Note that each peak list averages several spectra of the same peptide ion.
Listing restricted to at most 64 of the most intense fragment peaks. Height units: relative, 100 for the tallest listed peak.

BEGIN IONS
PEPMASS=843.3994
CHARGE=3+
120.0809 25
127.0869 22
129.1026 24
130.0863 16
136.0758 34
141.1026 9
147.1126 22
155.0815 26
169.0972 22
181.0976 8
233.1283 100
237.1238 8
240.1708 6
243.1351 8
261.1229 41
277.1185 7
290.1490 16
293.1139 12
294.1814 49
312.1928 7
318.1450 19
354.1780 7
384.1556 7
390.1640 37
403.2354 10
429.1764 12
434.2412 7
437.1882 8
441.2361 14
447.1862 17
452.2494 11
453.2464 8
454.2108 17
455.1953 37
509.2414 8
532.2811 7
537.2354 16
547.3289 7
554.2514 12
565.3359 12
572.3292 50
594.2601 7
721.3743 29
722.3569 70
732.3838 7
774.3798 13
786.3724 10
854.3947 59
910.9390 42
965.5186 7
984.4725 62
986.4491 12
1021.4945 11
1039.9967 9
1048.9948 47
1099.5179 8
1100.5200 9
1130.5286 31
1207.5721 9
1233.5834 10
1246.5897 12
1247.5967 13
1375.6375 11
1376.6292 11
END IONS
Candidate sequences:
1. LGPYEFIC(+58.01)TGRPDEGIPAVC(+58.01)FK	fairly high
Modified residues: carboxymethylation on C8 and carboxymethylation on C20
Elemental formula: C114H170N26O35S2
Monoisotopic mass: 2527.1763 Da
Bond coverage: 7 of 21
Residues the ladder does not order: L1-C8, T9-R11, P12-D13, E14-I16, P17-V19
Ions assigned:
- 722.36: y(6)
- 294.18: y(2)
- 455.20: y(3)
- 390.16: internal-PYE
- 136.08: immonium Y
- 120.08: immonium F
- 129.10: y(1)-H2O
- 147.11: y(1)
- 318.15: internal-GPY
- 447.19: internal-GPYE
- 537.24: y(4)-NH3
- 130.09: y(1)-NH3
- 774.38: y(14) 2+
- 429.18: internal-PAVC(+58.01)
- 1376.63: b(12)-NH3 M+1
- 1021.49: y(9)
- 1375.64: b(12)-NH3
- 1233.58: y(11)
- 437.19: y(3)-H2O
- 240.17: a(3)

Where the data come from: Species of origin: Escherichia coli. Fragmentation was carried out by HCD.